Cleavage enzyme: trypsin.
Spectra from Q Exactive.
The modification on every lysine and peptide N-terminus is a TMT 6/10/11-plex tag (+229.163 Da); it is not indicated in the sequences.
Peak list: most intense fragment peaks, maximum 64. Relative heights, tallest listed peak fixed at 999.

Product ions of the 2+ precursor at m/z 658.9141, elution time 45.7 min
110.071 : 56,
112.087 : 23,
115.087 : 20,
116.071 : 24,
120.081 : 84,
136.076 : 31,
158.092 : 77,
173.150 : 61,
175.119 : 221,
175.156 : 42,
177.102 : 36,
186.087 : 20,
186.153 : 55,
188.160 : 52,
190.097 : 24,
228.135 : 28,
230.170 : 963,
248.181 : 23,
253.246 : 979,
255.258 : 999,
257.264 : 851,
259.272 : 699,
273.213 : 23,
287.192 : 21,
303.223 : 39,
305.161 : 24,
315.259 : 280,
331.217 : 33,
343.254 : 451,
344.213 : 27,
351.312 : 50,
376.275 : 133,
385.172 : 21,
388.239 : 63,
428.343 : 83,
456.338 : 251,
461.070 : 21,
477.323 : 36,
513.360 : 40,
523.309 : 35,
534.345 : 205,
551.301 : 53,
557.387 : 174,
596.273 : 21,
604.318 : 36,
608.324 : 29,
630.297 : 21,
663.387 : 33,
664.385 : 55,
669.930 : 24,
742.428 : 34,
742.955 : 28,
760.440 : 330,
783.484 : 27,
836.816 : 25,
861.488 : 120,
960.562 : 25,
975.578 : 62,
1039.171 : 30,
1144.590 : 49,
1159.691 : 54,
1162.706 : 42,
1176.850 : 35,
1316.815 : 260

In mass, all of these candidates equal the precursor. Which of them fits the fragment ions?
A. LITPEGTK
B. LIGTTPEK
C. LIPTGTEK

Option: A; peptide: LITPEGTK. Match counts for b and y ions: 10 for A, 5 for B and 5 for C.

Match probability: 99%
What each peak is:
m/z 230.170: whole tag
m/z 343.254: b1+
m/z 760.440: y5+
m/z 315.259: a1+
m/z 1316.815: prec+
m/z 456.338: b2+
m/z 534.345: y3+
m/z 557.387: b3+
m/z 376.275: y1+
m/z 861.488: y6+
m/z 428.343: a2+
m/z 477.323: y2+
m/z 742.428: y5-H2O+
m/z 663.387: y4+
m/z 783.484: b5+
m/z 385.172: internal TPEG